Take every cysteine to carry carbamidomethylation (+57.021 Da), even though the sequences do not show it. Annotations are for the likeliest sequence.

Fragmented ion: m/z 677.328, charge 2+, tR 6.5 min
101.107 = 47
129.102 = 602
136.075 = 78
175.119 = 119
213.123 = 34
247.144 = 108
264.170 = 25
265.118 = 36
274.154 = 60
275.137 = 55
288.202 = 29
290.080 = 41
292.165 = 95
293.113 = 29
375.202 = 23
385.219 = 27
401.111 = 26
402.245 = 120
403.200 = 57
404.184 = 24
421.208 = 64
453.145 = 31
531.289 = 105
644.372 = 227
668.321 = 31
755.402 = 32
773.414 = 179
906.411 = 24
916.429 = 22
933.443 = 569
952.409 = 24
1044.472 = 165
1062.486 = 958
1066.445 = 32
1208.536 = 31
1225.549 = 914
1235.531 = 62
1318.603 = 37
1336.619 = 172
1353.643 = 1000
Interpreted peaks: 175.119 y(1) +R; 288.202 y(2) +L; 402.245 y(3) +N; 531.289 y(4) +E; 644.372 y(5) +L; 773.414 y(6) +E; 933.443 y(7) +C; 1062.486 y(8) +E; 1225.549 y(9) +Y; 292.165 b(2) +KY; 421.208 b(3) +E; 952.409 b(7); 1066.445 b(8) +N; 385.219 y(3)-17; 755.402 y(6)-18; 1044.472 y(8)-18; 274.154 b(2)-18; 275.137 b(2)-17; 403.200 b(3)-18; 404.184 b(3)-17; 101.107 a(1); 264.170 a(2); 668.321 precursor-18^2+; 1353.643 precursor; 265.118 internal YE-28; 290.080 internal EC; 293.113 internal YE; 453.145 internal YEC; 136.075 Y immonium
Suggested sequence: KYECELENLR 99%
Modifications: only the fixed ones
Chemical formula: C57H92N16O20S
Theoretical neutral mass: 1352.6395 Da
Backbone bonds with an ion: 9 of 9
Neutral mass: 1352.641 Da

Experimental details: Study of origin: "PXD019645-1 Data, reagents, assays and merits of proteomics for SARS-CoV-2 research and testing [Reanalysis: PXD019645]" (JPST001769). The proteins had been digested by trypsin. MS instrument: Orbitrap Fusion Lumos.